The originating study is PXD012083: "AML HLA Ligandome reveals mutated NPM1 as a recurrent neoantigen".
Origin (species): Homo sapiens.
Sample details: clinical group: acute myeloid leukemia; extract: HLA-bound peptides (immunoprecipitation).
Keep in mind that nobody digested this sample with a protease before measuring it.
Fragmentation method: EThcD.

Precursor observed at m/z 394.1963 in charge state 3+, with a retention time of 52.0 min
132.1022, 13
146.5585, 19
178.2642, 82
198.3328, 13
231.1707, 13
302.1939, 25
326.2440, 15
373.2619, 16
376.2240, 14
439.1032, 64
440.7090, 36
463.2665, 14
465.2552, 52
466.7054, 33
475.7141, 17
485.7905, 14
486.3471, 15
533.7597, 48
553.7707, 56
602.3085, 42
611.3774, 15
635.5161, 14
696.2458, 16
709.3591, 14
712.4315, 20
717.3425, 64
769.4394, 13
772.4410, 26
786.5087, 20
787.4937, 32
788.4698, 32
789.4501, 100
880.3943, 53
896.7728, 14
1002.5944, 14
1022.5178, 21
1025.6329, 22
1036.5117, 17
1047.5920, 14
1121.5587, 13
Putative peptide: QRYDHYSVL
Est. probability: 99%
Elemental formula: C53H77N15O16
Error: -0.2 ppm
Bonds covered: 8 of 8
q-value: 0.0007
Precursor neutral mass: 1179.567 Da
Fragment ions: 132.1022 (y(1)+); 231.1707 (y(2)+); 302.1939 (c(2)+); 440.7090 (c(6)++); 465.2552 (c(3)+); 466.7054 (b(7)-H2O++); 475.7141 (b(7)++); 533.7597 (c(8)++); 602.3085 (z(5)+); 717.3425 (c(5)+); 880.3943 (c(6)+); 1036.5117 (z(8)+)